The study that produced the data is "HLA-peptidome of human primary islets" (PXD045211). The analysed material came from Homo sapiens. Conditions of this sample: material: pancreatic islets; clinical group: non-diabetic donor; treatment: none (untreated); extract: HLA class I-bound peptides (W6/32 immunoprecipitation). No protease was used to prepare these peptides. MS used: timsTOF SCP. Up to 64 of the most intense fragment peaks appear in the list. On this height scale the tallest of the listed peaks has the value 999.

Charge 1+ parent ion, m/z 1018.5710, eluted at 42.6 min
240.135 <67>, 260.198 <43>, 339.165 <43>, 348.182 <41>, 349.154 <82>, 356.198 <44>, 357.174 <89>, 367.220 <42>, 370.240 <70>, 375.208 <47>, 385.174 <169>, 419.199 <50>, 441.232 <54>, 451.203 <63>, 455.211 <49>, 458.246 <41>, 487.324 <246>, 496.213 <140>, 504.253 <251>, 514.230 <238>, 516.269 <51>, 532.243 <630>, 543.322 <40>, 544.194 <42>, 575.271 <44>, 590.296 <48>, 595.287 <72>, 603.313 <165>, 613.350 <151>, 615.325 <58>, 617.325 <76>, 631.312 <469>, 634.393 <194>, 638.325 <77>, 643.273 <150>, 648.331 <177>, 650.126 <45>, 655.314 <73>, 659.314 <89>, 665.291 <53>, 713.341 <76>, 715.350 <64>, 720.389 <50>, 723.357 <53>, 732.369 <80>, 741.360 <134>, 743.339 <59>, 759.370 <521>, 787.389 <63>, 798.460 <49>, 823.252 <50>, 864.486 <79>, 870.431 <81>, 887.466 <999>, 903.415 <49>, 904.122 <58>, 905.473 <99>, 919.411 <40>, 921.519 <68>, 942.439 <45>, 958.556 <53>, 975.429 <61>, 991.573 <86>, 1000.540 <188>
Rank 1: PGTEFVQKL
Confidence: firm, 99%
Elemental formula: C47H75N11O14 | Bonds covered: 6 of 8 | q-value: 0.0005 | Protein's organism: Homo sapiens | Neutral mass: 1017.564 Da | Residues whose order the peaks leave open: P1-G2, T3-E4
Fragment assignments:
y2: 260.198
y4: 487.324
y5: 634.393
y7: 864.486
b4: 385.174
b5: 532.243
b6: 631.312
b7: 759.370
b8: 887.466
b5-H2O: 514.230
b7-H2O: 741.360
b8-NH3: 870.431
a4: 357.174
a5: 504.253
a6: 603.313
int FVQ: 375.208